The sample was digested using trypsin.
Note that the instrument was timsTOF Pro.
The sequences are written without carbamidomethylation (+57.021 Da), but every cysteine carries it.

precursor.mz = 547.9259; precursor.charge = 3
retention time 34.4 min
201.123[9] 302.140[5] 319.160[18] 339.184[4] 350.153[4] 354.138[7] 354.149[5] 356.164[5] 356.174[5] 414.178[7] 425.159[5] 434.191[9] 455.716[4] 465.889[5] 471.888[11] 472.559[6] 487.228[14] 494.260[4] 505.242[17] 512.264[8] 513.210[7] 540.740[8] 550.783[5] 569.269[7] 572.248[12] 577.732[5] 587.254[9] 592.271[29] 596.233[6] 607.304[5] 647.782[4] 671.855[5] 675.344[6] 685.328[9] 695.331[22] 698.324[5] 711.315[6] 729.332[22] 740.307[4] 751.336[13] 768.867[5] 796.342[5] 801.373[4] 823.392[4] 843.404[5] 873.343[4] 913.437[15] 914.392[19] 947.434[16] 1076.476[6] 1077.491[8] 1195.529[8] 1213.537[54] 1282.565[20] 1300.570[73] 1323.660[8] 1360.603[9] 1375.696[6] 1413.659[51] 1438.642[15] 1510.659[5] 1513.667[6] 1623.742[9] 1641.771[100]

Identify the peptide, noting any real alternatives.
DLLSHEFAHSWN(+0.98)GK
Posterior probability: 90%

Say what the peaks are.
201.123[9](a2) 302.140[5](y3-NH3) 319.160[18](y3) 339.184[4](none) 350.153[4](none) 354.138[7](int(SHE)) 354.149[5](none) 356.164[5](y6-H2O^2+) 356.174[5](int(FAH)) 414.178[7](int(HEF)) 425.159[5](none) 434.191[9](y11^3+) 455.716[4](none) 465.889[5](none) 471.888[11](y12^3+) 472.559[6](none) 487.228[14](y4-H2O) 494.260[4](none) 505.242[17](y4) 512.264[8](none) 513.210[7](none) 540.740[8](none) 550.783[5](none) 569.269[7](b10^2+) 572.248[12](none) 577.732[5](none) 587.254[9](none) 592.271[29](y5) 596.233[6](none) 607.304[5](none) 647.782[4](none) 671.855[5](none) 675.344[6](none) 685.328[9](none) 695.331[22](b6) 698.324[5](y12-H2O^2+) 711.315[6](y6-H2O) 729.332[22](y6) 740.307[4](none) 751.336[13](none) 768.867[5](none) 796.342[5](none) 801.373[4](none) 823.392[4](none) 843.404[5](none) 873.343[4](none) 913.437[15](b8) 914.392[19](none) 947.434[16](y8) 1076.476[6](y9) 1077.491[8](none) 1195.529[8](y10-H2O) 1213.537[54](y10) 1282.565[20](y11-H2O) 1300.570[73](y11) 1323.660[8](none) 1360.603[9](none) 1375.696[6](none) 1413.659[51](y12) 1438.642[15](b12) 1510.659[5](none) 1513.667[6](none) 1623.742[9](none) 1641.771[100](precursor)